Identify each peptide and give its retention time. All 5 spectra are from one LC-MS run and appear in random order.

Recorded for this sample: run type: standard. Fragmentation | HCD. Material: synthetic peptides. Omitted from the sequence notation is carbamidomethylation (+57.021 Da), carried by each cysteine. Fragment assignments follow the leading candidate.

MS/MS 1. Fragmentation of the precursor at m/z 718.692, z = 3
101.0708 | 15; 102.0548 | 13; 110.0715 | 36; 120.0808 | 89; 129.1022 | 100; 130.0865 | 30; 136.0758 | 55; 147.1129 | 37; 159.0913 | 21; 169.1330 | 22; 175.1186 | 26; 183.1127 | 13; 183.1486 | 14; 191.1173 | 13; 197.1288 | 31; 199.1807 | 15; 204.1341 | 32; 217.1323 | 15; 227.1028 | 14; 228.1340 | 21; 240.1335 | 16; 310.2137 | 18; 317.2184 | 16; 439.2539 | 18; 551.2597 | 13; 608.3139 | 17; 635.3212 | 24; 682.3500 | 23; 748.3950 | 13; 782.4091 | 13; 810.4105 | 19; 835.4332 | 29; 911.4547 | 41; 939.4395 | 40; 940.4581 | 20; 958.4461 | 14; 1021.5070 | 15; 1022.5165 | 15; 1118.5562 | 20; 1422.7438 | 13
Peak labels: 147.1129 (y1 +K) | 317.2184 (y3 +GL) | 635.3212 (y6 +GCT) | 748.3950 (y7 +L) | 835.4332 (y8 +S) | 1021.5070 (y9 +W) | 1118.5562 (y10 +P) | 608.3139 (y11 2+ +P) | 682.3500 (b6) | 810.4105 (b7 +Q) | 939.4395 (b8 +E) | 129.1022 (y1-H2O) | 130.0865 (y1-NH3) | 551.2597 (b5-H2O) | 102.0548 (a1) | 782.4091 (a7) | 911.4547 (a8) | 101.0708 (imm. Q) | 159.0913 (imm. W) | 1022.5165 (y9 iso1)
Best hit: EDRPALQEPPWSLGCTGLK
Estimated confidence: 0.99
Retention time: 42.6 min

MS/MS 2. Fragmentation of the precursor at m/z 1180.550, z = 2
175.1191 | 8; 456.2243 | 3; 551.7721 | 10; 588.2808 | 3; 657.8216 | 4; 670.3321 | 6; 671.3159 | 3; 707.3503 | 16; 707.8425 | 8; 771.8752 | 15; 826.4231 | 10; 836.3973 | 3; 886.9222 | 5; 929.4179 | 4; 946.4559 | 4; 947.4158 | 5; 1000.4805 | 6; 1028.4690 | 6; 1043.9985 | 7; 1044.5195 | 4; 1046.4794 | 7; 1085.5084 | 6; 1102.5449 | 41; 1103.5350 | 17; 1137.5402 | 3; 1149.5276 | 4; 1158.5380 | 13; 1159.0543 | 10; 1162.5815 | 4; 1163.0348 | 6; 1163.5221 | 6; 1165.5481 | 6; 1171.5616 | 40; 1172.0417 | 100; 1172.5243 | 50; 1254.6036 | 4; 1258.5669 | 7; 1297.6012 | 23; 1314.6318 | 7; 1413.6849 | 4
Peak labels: 175.1191 (y1 +R) | 670.3321 (y5) | 826.4231 (y6 +R) | 1102.5449 (y8 +FE) | 1314.6318 (y10 +PD) | 657.8216 (y10 2+) | 1413.6849 (y11 +V) | 707.3503 (y11 2+) | 771.8752 (y12 2+ +E) | 836.3973 (y13 2+ +E) | 886.9222 (y14 2+ +T) | 1000.4805 (y16 2+ +LN) | 1043.9985 (y17 2+ +S) | 588.2808 (b5) | 947.4158 (b8 +TEE) | 1046.4794 (b9 +V) | 1258.5669 (b11 +PD) | 1085.5084 (y8-NH3) | 1297.6012 (y10-NH3) | 456.2243 (b4-H2O) | 671.3159 (b6-H2O) | 929.4179 (b8-H2O) | 1028.4690 (b9-H2O) | 1171.5616 (p-H2O 2+) | 1172.0417 (p-NH3 2+)
Best hit: SWSLNTEEVPDFERSFFNR
Estimated confidence: 0.99
Retention time: 51.2 min

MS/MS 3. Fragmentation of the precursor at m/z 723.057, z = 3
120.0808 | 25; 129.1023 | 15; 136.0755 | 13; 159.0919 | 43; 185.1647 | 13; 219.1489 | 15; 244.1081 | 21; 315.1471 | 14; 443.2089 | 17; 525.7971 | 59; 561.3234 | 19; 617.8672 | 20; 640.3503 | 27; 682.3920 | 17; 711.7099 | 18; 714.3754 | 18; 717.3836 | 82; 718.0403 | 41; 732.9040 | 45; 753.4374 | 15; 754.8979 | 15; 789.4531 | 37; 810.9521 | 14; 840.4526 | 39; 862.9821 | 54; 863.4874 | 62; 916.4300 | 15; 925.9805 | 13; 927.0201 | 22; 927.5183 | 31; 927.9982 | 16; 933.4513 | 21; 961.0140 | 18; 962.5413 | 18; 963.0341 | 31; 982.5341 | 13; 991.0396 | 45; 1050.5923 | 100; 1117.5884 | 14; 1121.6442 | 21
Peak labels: 640.3503 (y5) | 753.4374 (y6 +I) | 840.4526 (y7 +S) | 1050.5923 (y9 +PL) | 525.7971 (y9 2+) | 1121.6442 (y10 +A) | 561.3234 (y10 2+) | 617.8672 (y11 2+ +L) | 682.3920 (y12 2+ +E) | 732.9040 (y13 2+ +T) | 789.4531 (y14 2+ +L) | 862.9821 (y15 2+ +F) | 927.0201 (y16 2+ +Q) | 962.5413 (y17 2+ +A) | 991.0396 (y18 2+ +G) | 244.1081 (b2 +WG) | 315.1471 (b3 +A) | 443.2089 (b4 +Q) | 933.4513 (b8) | 1117.5884 (b10 +LA) | 129.1023 (y1-H2O) | 982.5341 (y18-NH3 2+) | 916.4300 (b8-NH3) | 717.3836 (p-NH3 3+) | 120.0808 (imm. F) | 136.0755 (imm. Y) | 159.0919 (imm. W) | 863.4874 (y15 2+ iso1) | 927.5183 (y16 2+ iso1)
Best hit: WGAQFLTELAPLSIYSSRK
Estimated confidence: 0.99
Retention time: 57.3 min

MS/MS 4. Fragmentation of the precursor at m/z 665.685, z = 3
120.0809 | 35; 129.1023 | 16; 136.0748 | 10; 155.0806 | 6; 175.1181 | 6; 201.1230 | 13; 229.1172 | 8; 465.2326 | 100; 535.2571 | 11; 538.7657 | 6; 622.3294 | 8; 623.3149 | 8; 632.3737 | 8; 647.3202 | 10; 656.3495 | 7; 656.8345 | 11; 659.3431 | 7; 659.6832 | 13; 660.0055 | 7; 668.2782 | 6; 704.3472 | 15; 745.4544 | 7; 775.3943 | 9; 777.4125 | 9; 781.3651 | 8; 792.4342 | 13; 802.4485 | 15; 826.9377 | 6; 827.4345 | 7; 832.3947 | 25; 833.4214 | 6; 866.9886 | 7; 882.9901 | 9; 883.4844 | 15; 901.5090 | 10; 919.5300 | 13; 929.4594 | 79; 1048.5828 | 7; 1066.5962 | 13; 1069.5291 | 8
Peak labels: 175.1181 (y1 +R) | 647.3202 (y5) | 704.3472 (y6 +G) | 775.3943 (y7 +A) | 832.3947 (y8 +G) | 929.4594 (y9 +P) | 465.2326 (y9 2+) | 538.7657 (y10 2+ +F) | 632.3737 (b6) | 745.4544 (b7 +L) | 919.5300 (b9 +SS) | 1066.5962 (b10 +F) | 901.5090 (b9-H2O) | 1048.5828 (b10-H2O) | 659.6832 (p-H2O 3+) | 660.0055 (p-NH3 3+) | 155.0806 (PG internal) | 201.1230 (LS internal) | 120.0809 (imm. F)
Best hit: SKVFVALSSFPGAGNTWAR
Estimated confidence: 0.99
Retention time: 44.8 min

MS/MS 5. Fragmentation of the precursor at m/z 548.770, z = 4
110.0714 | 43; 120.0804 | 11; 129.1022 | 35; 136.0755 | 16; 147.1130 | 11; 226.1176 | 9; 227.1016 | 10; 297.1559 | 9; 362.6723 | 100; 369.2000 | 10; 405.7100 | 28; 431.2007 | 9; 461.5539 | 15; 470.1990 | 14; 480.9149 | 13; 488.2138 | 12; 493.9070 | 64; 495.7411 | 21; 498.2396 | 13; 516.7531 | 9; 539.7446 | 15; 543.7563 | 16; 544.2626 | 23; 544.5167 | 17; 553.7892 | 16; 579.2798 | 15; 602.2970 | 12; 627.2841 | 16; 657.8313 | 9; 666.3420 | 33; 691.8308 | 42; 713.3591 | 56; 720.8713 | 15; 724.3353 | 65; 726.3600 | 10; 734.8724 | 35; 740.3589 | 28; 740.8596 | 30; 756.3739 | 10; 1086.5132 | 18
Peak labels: 369.2000 (y3 +HGR) | 498.2396 (y4 +E) | 627.2841 (y5 +E) | 724.3353 (y6 +P) | 362.6723 (y6 2+) | 431.2007 (y7 2+ +H) | 1086.5132 (y9 +PQ) | 543.7563 (y9 2+) | 579.2798 (y10 2+ +A) | 691.8308 (y12 2+ +PQ) | 461.5539 (y12 3+) | 740.3589 (y13 2+ +P) | 493.9070 (y13 3+) | 488.2138 (b4) | 713.3591 (b6 +PK) | 405.7100 (b7 2+ +P) | 553.7892 (b10 2+ +PQA) | 666.3420 (b12 2+ +PQ) | 734.8724 (b13 2+ +H) | 470.1990 (b4-H2O) | 657.8313 (b12-NH3 2+) | 726.3600 (b13-NH3 2+) | 544.2626 (p-H2O 4+) | 544.5167 (p-NH3 4+) | 226.1176 (PQ internal) | 227.1016 (PE internal) | 297.1559 (PQA internal) | 110.0714 (imm. H) | 740.8596 (y13 2+ iso1)
Best hit: EDRSPKPPQAPQHPEEHGR
Estimated confidence: 0.99
Retention time: 13.6 min